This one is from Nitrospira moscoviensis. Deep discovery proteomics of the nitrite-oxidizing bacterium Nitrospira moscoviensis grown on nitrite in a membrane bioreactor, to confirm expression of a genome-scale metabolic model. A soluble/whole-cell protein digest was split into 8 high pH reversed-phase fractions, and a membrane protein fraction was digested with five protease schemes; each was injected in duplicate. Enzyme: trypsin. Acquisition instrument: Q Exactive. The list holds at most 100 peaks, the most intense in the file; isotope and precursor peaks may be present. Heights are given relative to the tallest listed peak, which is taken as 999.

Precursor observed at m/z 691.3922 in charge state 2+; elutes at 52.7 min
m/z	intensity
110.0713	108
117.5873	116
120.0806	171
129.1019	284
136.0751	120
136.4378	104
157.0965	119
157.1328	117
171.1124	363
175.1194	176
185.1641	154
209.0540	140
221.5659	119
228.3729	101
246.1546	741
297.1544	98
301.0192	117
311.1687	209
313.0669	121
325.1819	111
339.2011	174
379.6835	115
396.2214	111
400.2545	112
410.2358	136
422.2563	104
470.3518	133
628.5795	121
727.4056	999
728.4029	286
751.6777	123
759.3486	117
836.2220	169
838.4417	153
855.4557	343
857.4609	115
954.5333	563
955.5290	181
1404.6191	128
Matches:
1) LGASVVQPVLGDAR: probable, 90%
Molecular formula: C60H104N18O19 | Calculated mass: 1380.7725 Da | Cleavages seen: 6 of 13 | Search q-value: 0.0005 | Precursor neutral mass: 1380.770 Da | Order not fixed by the main ion series: L1-G2, A3-V5, P8-D12
Matched peaks:
727.4056: y7
246.1546: y2
954.5333: y9
171.1124: b2
855.4557: y8
728.4029: y7 13C
311.1687: b4-18
955.5290: y9 13C
175.1194: y1
838.4417: y8-17
410.2358: b5-18